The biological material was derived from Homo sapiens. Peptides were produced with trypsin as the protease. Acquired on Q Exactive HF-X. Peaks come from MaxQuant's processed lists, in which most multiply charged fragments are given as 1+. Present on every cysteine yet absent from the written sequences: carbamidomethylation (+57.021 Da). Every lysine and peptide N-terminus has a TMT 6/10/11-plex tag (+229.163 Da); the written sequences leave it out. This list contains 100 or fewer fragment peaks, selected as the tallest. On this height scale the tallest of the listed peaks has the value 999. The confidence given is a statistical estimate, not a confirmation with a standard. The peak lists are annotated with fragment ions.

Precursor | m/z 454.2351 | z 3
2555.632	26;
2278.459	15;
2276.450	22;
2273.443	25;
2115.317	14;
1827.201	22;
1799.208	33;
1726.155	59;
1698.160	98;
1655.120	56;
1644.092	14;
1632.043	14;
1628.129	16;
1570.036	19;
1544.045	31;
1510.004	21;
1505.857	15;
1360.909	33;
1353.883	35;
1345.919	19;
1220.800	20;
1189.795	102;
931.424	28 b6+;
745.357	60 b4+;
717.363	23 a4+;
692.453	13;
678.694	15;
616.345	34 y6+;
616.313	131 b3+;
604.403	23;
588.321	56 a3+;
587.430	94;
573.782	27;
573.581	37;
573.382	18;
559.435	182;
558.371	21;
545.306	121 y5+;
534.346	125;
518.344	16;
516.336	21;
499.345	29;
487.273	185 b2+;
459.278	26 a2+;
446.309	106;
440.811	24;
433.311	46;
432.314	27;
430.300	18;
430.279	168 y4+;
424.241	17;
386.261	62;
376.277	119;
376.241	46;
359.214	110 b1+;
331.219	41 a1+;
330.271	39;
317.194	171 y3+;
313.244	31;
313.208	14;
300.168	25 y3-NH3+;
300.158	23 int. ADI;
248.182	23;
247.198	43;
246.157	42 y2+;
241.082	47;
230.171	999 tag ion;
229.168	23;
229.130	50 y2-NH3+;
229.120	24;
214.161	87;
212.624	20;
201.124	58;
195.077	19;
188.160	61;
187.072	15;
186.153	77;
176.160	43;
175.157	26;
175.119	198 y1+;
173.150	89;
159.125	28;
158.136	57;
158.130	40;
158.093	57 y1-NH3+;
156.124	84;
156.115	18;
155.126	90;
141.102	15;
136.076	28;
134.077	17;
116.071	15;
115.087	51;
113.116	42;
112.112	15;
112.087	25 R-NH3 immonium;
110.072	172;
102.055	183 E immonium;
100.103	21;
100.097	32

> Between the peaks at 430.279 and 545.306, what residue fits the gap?
The spacing comes out at 115.027. That corresponds to aspartate (D), residue mass 115.027.

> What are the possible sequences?
1) EQEEADIAAR [very high]

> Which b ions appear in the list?
b1, b2, b3, b4 and b6.

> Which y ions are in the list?
y1, y2, y3, y4, y5 and y6.

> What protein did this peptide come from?
Sorbin and SH3 domain-containing protein 1 (SORBS1, Q9BX66), residues 750 to 759.